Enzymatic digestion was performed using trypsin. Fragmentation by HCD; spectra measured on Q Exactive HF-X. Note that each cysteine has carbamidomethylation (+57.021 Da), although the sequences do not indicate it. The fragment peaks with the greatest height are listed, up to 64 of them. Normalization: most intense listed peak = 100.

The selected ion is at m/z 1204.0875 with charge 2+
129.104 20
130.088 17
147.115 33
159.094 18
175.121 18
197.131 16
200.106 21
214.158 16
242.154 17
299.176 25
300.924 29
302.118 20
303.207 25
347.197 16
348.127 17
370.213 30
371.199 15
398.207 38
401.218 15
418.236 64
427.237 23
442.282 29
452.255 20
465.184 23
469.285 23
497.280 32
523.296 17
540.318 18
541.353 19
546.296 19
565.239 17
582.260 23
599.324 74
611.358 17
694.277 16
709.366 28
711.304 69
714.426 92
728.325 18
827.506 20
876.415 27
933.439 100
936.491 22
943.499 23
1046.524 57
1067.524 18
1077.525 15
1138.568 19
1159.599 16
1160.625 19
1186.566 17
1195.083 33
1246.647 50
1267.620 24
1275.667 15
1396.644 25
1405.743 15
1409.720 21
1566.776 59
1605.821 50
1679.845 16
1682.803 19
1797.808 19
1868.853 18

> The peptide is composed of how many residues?
Its length is 21 residues.

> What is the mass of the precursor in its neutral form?
2406.160 Da, found by subtracting 1.00728 from the m/z and multiplying the difference by 2.

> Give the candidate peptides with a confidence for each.
QLENNEIGLEEAMNLYQN(deam)GVK (confidence 99%)

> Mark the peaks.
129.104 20 y1-H2O
130.088 17 y1-NH3
147.115 33 y1
159.094 18 unknown
175.121 18 unknown
197.131 16 unknown
200.106 21 unknown
214.158 16 a2
242.154 17 b2
299.176 25 unknown
300.924 29 unknown
302.118 20 unknown
303.207 25 y3
347.197 16 unknown
348.127 17 unknown
370.213 30 unknown
371.199 15 b3
398.207 38 unknown
401.218 15 unknown
418.236 64 y4
427.237 23 unknown
442.282 29 unknown
452.255 20 unknown
465.184 23 unknown
469.285 23 unknown
497.280 32 unknown
523.296 17 unknown
540.318 18 unknown
541.353 19 unknown
546.296 19 y5
565.239 17 unknown
582.260 23 b5-NH3
599.324 74 unknown
611.358 17 unknown
694.277 16 unknown
709.366 28 y6
711.304 69 b6-NH3
714.426 92 unknown
728.325 18 b6
827.506 20 unknown
876.415 27 unknown
933.439 100 unknown
936.491 22 y8
943.499 23 unknown
1046.524 57 unknown
1067.524 18 y9
1077.525 15 unknown
1138.568 19 y10
1159.599 16 unknown
1160.625 19 unknown
1186.566 17 unknown
1195.083 33 precursor-H2O++
1246.647 50 unknown
1267.620 24 y11
1275.667 15 unknown
1396.644 25 y12
1405.743 15 unknown
1409.720 21 unknown
1566.776 59 y14
1605.821 50 unknown
1679.845 16 y15
1682.803 19 unknown
1797.808 19 unknown
1868.853 18 unknown

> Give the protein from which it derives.
Exodeoxyribonuclease 7 small subunit (xseB, A0A1D2LNW5, Brochothrix thermosphacta), residues 22 to 42.

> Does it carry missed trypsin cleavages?
No site was missed.

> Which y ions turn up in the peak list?
y1, y3, y4, y5, y6, y8, y9, y10, y11, y12, y14 and y15.